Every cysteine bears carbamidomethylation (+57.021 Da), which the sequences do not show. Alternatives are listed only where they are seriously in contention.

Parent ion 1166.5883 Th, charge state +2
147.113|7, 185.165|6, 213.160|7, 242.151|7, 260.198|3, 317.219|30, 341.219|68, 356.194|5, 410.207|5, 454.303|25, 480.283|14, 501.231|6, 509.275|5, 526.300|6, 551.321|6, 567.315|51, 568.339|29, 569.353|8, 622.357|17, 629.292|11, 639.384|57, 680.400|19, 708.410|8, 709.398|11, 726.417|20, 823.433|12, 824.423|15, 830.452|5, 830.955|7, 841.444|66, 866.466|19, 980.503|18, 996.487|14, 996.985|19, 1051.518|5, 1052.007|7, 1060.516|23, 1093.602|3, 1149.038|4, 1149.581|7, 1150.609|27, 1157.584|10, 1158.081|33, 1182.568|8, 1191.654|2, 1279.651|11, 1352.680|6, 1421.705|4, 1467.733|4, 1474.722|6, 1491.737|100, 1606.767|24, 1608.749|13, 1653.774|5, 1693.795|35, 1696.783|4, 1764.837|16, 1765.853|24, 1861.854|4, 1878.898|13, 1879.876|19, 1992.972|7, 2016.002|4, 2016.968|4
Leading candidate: VIQLNASDPDEGLNGEISYGIK (prob. 0.99)
Chemical formula: C101H162N26O37
Precursor error: +1.1 ppm
Cleavages seen: 18 of 21
Neutral mass: 2331.162 Da
Matched peaks: y1 at 147.113; a2 at 185.165; b2 at 213.160; int IQ at 242.151; y2 at 260.198; y3 at 317.219; b3 at 341.219; int QLN at 356.194; b4 at 454.303; y4 at 480.283; b5-NH3 at 551.321; y5 at 567.315; b6-NH3 at 622.357; b6 at 639.384; y6 at 680.400; b7-H2O at 708.410; b7-NH3 at 709.398; b7 at 726.417; b8-H2O at 823.433; b8-NH3 at 824.423; b8 at 841.444; y8 at 866.466; y9 at 980.503; y19^2+ at 996.487; y19^2+ 13C at 996.985; y20-H2O^2+ at 1051.518; y20-NH3^2+ at 1052.007; y20^2+ at 1060.516; y10 at 1093.602; y11 at 1150.609; p-H2O^2+ at 1157.584; p-NH3^2+ at 1158.081; b11 at 1182.568; y12 at 1279.651; b13 at 1352.680; y14-NH3 at 1474.722; y14 at 1491.737; y15 at 1606.767; y16 at 1693.795; y17 at 1764.837; b17 at 1765.853; y18-NH3 at 1861.854

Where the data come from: Material from Homo sapiens was analysed. Proteins were digested with trypsin. These are HCD spectra.